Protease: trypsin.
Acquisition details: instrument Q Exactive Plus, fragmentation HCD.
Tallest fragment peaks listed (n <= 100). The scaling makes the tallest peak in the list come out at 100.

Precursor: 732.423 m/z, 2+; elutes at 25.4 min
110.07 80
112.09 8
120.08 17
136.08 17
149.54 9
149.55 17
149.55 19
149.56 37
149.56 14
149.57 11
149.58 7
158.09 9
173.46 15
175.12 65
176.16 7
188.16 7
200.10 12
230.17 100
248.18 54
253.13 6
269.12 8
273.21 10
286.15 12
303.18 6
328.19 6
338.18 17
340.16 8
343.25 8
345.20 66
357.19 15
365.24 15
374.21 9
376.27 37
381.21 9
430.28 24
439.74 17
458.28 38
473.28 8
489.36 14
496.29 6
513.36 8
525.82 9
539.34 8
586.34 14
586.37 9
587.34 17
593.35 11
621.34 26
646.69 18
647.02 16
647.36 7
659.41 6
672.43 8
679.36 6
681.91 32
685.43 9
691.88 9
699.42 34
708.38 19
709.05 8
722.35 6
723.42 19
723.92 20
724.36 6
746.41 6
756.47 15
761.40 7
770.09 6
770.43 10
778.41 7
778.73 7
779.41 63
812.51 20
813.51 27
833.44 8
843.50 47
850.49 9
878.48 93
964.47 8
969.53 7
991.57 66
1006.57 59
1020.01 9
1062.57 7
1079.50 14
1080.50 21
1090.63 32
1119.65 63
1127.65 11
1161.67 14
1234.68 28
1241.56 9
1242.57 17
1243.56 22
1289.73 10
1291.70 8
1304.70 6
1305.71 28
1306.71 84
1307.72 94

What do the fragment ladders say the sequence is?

The precursor, m/z 732.423 with charge state 2+, has neutral mass 1462.831 Da.

For the y series, read from the C-terminus and start from water plus a proton (19.018):
y1 175.12: +156.10 = R
y2 303.18: +128.06 = Q
y3 374.21: +71.03 = A
y4 473.28: +99.07 = V
y5 586.37: +113.09 = L/I
y6 685.43: +99.06 = V
y7 756.47: +71.04 = A
y8 843.50: +87.03 = S
y9 1006.57: +163.07 = Y
y10 1119.65: +113.08 = L/I
The gap from the last y ion to the whole peptide (MH+) is 344.19, which corresponds to D with the terminal +229.16

b series, read from the N-terminus, starting from a proton (1.007):
b1 345.20: +344.19 = D with the terminal +229.16
b2 458.28: +113.08 = L/I
b3 621.34: +163.06 = Y
b4 708.38: +87.04 = S
b5 779.41: +71.03 = A
b6 878.48: +99.07 = V
b7 991.57: +113.09 = L/I
b8 1090.63: +99.06 = V
b9 1161.67: +71.04 = A
b10 1289.73: +128.06 = Q
The last b ion falls 156.10 short of MH+ minus water, which corresponds to R

The assignment is [+229.1629]-DLYSAVLVAQR, and calculation gives its mass as 1462.835 Da. The mass differences alone cannot distinguish L from I.

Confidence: very high, 99%
Fragment matches:
- imm(R-NH3), 112.09
- imm(Y), 136.08
- y1-NH3, 158.09
- y1, 175.12
- internal AQ, 200.10
- intact tag, 230.17
- y2-NH3, 286.15
- y2, 303.18
- b1, 345.20
- y3-NH3, 357.19
- y3, 374.21
- a2, 430.28
- b2, 458.28
- y4, 473.28
- y5, 586.37
- a3, 593.35
- b3, 621.34
- y6, 685.43
- b4, 708.38
- parent-H2O^2+, 723.42
- parent-H2O^2+ isotope, 723.92
- y7, 756.47
- b5-H2O, 761.40
- b5, 779.41
- y8, 843.50
- a6, 850.49
- b6, 878.48
- b7, 991.57
- y9, 1006.57
- b8, 1090.63
- y10, 1119.65
- b9, 1161.67
- b10, 1289.73